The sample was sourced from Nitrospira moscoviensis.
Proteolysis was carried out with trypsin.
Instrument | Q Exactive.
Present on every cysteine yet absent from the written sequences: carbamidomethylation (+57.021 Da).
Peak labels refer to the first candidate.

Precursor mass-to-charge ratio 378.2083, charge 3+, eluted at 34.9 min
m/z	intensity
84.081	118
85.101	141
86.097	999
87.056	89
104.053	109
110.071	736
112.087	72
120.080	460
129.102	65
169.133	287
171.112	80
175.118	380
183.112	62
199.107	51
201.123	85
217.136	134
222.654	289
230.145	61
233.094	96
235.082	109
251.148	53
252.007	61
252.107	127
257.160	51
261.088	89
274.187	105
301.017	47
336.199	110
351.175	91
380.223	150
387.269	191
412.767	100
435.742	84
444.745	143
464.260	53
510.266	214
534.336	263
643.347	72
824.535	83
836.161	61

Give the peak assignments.
86.097 -> imm L/I; 104.053 -> imm M; 112.087 -> imm R-17; 175.118 -> y1; 217.136 -> a2; 222.654 -> y3^2; 380.223 -> y6^2; 435.742 -> y7-18^2; 444.745 -> y7^2; 510.266 -> y8^2; 643.347 -> y5-17

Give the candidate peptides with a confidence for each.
{"IMEVTDLRR": 0.99}
Probably mixed in: NHVIHFLVR/3 at m/z 378.89, with 252.107 -> b2; 274.187 -> y2; 351.175 -> b3; 387.269 -> y3; 464.260 -> b4; 534.336 -> y4